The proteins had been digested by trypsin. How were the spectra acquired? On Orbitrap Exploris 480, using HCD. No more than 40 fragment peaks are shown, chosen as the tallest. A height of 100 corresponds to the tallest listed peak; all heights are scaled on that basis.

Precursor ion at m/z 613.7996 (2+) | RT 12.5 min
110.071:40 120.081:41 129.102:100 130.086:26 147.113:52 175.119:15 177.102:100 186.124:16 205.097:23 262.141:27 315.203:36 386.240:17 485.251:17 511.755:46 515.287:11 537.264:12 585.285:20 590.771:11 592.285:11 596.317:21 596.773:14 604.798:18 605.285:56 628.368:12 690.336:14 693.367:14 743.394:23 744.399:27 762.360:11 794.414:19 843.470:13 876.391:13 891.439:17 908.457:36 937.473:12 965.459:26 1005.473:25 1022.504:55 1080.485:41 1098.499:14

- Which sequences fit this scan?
  GFNNTRFQDK [firm]

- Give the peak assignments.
  120.081 is imm(F) | 129.102 is y1-18 | 130.086 is y1-17 | 147.113 is y1 | 177.102 is a2 | 205.097 is b2 | 262.141 is y2 | 511.755 is y8^2 | 537.264 is y4 | 585.285 is y9^2 | 604.798 is prec-18^2 | 605.285 is prec-17^2 | 690.336 is b6 | 693.367 is y5 | 794.414 is y6 | 891.439 is y7-17 | 908.457 is y7 | 965.459 is b8 | 1005.473 is y8-17 | 1022.504 is y8 | 1080.485 is b9